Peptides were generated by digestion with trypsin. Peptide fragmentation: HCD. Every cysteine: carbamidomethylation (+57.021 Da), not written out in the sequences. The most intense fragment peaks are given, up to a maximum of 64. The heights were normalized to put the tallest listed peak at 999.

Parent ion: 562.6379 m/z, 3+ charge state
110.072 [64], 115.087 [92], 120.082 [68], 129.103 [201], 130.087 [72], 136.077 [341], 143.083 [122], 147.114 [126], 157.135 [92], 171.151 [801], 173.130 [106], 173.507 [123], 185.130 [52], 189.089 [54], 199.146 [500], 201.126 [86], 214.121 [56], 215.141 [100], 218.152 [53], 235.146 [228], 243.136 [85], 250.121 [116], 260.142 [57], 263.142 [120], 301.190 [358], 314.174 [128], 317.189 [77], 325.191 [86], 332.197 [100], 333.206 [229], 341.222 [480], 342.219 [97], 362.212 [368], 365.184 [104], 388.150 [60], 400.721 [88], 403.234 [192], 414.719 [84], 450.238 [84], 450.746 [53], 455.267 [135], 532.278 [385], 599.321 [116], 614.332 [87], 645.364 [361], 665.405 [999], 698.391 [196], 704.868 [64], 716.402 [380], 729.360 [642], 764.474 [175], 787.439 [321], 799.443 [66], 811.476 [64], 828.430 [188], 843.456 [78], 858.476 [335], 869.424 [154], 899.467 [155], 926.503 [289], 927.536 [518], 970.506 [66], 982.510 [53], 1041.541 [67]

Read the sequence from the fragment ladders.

Precursor (3+) at m/z 562.6379: neutral mass 1684.892 Da.

Reading the y ions from the C-terminus, with water plus a proton (19.018) as the start:
y1 147.114: +128.096 = K
y2 218.152: +71.038 = A
y3 332.197: +114.045 = N
y4 403.234: +71.037 = A
y5 532.278: +129.044 = E
y6 645.364: +113.086 = L/I
y7 716.402: +71.038 = A
y8 787.439: +71.037 = A
y9 858.476: +71.037 = A
From the final y ion to the full peptide (MH+): 827.42 = a gap, not read here

Starting from a proton (1.007), the b series reads from the N-terminus:
b? 342.219: +341.212 = a gap, not read here
b? 614.332: +272.113 = a gap, not read here
b? 729.360: +115.028 = D
b? 828.430: +99.070 = V
b? 899.467: +71.037 = A
b? 970.506: +71.039 = A
b? 1041.541: +71.035 = A

These singly charged ions give only part of the sequence: <gap 341.212><gap 272.113>DVAAALEANAK. Each L may be isoleucine.

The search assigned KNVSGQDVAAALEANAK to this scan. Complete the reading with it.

341.212 Da is KNV, whose residues add up to 341.206.
272.113 Da is SGQ, whose residues add up to 272.112.
Calculated mass 1684.874 Da; observed 1684.892 Da.

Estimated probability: 99%
Assignments: 729.36 b7; 532.28 y5; 716.40 y7; 645.36 y6; 858.48 y9; 787.44 y8; 129.10 y1-H2O; 698.39 y7-H2O; 403.23 y4; 828.43 b8; 899.47 b9; 314.17 internal ALE; 147.11 y1; 365.18 b7++; 332.20 y3; 342.22 b3; 614.33 b6; 201.13 y2-NH3; 325.19 b3-NH3; 450.24 b9++; 414.72 b8++; 843.46 precursor++; 130.09 y1-NH3; 1041.54 b11; 970.51 b10; 388.15 internal SGQD; 214.12 internal AAA; 218.15 y2